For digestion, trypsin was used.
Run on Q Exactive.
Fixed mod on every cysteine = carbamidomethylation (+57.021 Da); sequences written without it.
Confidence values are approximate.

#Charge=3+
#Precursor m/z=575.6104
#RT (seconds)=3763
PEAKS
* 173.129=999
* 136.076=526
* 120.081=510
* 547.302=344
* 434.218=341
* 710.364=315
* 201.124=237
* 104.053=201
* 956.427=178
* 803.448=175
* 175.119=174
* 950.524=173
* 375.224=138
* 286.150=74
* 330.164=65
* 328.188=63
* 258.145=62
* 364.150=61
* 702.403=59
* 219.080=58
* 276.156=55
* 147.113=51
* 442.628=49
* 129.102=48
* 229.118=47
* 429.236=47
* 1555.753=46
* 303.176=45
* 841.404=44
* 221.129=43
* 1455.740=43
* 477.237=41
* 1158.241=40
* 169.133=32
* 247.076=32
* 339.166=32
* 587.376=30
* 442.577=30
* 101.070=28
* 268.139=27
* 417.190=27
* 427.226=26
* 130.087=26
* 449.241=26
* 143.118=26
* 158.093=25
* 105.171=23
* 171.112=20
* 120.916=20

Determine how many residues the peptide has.
16 residues long.

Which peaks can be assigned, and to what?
{"101.07": "a2", "104.05": "immonium M", "136.08": "immonium Y", "143.12": "internal GL-CO", "158.09": "y1-NH3", "171.11": "internal GL", "175.12": "y1", "201.12": "internal ID-CO", "219.08": "internal DM-CO", "229.12": "internal ID", "247.08": "internal DM", "286.15": "y2-NH3", "303.18": "y2", "339.17": "b4-NH3", "417.19": "y3-NH3", "427.23": "b5", "434.22": "y3", "547.30": "y4", "710.36": "y5", "841.40": "y6", "956.43": "y7"}

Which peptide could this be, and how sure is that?
AGLNAGDGIDMYLMQR
Reliability: 99%

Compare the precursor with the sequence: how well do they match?
A theoretical m/z of 575.6080 puts the error at +4.2 ppm.

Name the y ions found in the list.
y1, y2, y3, y4, y5, y6 and y7.